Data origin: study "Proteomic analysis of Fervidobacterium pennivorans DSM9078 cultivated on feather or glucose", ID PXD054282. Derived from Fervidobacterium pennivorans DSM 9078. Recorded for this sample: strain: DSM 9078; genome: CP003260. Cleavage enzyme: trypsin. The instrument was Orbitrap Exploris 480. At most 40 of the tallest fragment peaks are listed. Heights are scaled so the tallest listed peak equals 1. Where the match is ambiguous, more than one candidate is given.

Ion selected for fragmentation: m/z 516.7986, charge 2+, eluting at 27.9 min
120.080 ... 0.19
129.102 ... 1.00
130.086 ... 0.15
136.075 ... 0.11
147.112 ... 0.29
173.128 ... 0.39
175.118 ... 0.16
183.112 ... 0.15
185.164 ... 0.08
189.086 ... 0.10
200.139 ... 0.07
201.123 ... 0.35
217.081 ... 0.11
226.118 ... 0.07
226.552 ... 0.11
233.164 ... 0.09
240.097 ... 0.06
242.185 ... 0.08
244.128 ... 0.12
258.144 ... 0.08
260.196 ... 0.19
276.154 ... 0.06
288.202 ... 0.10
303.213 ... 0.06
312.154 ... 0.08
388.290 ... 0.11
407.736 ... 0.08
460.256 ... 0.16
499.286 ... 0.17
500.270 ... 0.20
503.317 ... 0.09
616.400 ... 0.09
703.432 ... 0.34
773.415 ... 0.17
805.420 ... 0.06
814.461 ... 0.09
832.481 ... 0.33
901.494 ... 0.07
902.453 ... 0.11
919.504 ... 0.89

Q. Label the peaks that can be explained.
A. y1-H2O = 129.102; y1-NH3 = 130.086; y1 = 147.112; a2 = 173.128; b2-H2O = 183.112; SE-CO internal = 189.086; b2 = 201.123; SE internal = 217.081; y2-H2O = 242.185; DK internal = 244.128; y2 = 260.196; b3-H2O = 312.154; y3 = 388.290; y7-H2O++ = 407.736; y8++ = 460.256; y4 = 503.317; y5 = 616.400; y6 = 703.432; y7-H2O = 814.461; y7 = 832.481; y8-H2O = 901.494; y8 = 919.504

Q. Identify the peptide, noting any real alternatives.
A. ISESLDKLK (99%)

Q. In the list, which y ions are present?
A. y1, y2, y3, y4, y5, y6, y7 and y8.

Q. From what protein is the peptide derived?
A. S-layer protein (Ferpe_0956, H9UC23), residues 829 to 837.

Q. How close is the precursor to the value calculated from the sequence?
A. Computed m/z 516.8004, giving -3.5 ppm error.

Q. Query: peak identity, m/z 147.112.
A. m/z 147.112 = y1; the last residue (K), charge 1+.